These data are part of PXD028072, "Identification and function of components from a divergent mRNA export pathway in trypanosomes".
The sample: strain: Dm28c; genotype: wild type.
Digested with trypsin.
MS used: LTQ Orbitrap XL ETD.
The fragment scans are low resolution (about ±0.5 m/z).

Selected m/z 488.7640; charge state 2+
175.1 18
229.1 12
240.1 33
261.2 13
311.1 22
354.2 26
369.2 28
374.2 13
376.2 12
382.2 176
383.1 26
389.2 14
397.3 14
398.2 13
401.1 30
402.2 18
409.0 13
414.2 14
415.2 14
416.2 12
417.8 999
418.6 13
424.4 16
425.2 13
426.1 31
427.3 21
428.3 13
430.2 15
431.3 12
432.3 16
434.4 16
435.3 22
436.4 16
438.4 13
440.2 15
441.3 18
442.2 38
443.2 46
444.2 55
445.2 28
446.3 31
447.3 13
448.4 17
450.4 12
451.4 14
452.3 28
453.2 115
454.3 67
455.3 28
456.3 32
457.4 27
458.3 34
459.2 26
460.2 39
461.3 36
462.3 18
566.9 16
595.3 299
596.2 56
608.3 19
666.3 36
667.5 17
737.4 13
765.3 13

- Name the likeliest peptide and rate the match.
  * AAPAAPEPPR 99%

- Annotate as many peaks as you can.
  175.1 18 n/a
229.1 12 n/a
240.1 33 b3
261.2 13 n/a
311.1 22 b4
354.2 26 a5
369.2 28 y3
374.2 13 n/a
376.2 12 n/a
382.2 176 b5
383.1 26 b5 iso1
389.2 14 n/a
397.3 14 n/a
398.2 13 n/a
401.1 30 n/a
402.2 18 n/a
409.0 13 n/a
414.2 14 n/a
415.2 14 n/a
416.2 12 n/a
417.8 999 y8 2+
418.6 13 n/a
424.4 16 n/a
425.2 13 n/a
426.1 31 n/a
427.3 21 n/a
428.3 13 n/a
430.2 15 n/a
431.3 12 n/a
432.3 16 n/a
434.4 16 n/a
435.3 22 n/a
436.4 16 n/a
438.4 13 n/a
440.2 15 n/a
441.3 18 n/a
442.2 38 n/a
443.2 46 n/a
444.2 55 n/a
445.2 28 n/a
446.3 31 n/a
447.3 13 n/a
448.4 17 n/a
450.4 12 n/a
451.4 14 n/a
452.3 28 n/a
453.2 115 y9 2+
454.3 67 n/a
455.3 28 n/a
456.3 32 n/a
457.4 27 n/a
458.3 34 n/a
459.2 26 n/a
460.2 39 n/a
461.3 36 n/a
462.3 18 n/a
566.9 16 n/a
595.3 299 y5
596.2 56 y5 iso1
608.3 19 n/a
666.3 36 y6
667.5 17 y6 iso1
737.4 13 n/a
765.3 13 n/a

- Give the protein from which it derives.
  3-hydroxyacyl-CoA dehydrogenase C-terminal domain-containing protein (TCDM_03701, V5BIQ4), residues 40 to 49.

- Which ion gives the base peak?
  The ion at m/z 417.8 is y8 2+, corresponding to the last 8 residues (PAAPEPPR), charge 2+.